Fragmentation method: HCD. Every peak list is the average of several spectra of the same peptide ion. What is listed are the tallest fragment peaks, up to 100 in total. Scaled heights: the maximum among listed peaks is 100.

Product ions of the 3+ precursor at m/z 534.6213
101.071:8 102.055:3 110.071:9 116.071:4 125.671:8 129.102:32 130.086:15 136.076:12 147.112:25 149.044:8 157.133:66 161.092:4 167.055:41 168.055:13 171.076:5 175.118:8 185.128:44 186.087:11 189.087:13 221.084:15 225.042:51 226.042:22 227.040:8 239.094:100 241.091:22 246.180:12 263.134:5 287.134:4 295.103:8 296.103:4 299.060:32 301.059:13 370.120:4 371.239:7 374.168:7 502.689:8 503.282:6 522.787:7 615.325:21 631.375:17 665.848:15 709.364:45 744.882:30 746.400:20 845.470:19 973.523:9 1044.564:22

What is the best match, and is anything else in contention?
IASTGQAQVDKEQVK, firm, 99%

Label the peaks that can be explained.
- y1, 147.11
- y2, 246.18
- y4, 503.28
- y5, 631.38
- y6, 746.40
- y7, 845.47
- y8, 973.52
- y9, 1044.56
- y9²⁺, 522.79
- y11²⁺, 615.33
- y12²⁺, 665.85
- y13²⁺, 709.36
- y14²⁺, 744.88
- b2, 185.13
- y1-H2O, 129.10
- y1-NH3, 130.09
- a2, 157.13
- internal-ST-CO, 161.09
- internal-ST-H2O, 171.08
- internal-GQ, 186.09
- internal-ST, 189.09
- internal-TGQ, 287.13
- internal-STGQ, 374.17
- imm. Q, 101.07
- imm. E, 102.06